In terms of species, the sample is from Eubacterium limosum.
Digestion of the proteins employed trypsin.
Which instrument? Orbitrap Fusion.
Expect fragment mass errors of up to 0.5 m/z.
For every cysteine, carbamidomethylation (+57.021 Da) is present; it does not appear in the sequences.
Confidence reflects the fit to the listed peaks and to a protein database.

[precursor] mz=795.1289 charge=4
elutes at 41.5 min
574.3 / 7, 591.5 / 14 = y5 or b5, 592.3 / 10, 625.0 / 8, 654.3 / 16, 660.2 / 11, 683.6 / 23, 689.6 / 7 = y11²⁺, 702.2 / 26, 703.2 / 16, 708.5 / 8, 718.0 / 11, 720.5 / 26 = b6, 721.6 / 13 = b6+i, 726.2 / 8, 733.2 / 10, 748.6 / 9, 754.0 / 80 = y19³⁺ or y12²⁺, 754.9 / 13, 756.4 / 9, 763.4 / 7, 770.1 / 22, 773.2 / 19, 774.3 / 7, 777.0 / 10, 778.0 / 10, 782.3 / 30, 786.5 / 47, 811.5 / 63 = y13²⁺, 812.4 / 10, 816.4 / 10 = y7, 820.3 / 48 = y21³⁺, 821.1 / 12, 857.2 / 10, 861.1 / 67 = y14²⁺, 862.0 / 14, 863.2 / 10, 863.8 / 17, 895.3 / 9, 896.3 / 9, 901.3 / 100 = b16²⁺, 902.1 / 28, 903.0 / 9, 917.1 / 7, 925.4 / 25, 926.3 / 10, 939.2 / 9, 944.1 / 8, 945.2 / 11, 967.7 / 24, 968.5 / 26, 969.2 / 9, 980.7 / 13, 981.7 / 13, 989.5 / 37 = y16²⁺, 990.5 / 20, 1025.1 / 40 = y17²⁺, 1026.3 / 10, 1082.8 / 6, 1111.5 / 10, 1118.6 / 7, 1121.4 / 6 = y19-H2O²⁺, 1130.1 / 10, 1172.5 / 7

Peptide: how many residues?
Residues: 27.

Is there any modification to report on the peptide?
No reportable modification.

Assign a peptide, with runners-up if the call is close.
EFAENEAKPIAQEVDEEERFPQETVDK - near certain, 99%

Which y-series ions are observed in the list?
y7, y11, y13, y14, y16, y17 and y21.

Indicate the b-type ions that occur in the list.
b6 and b16.

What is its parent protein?
Acyl-CoA dehydrogenase (B2M23_01180, A0AAC9W1U1), residues 18 to 44.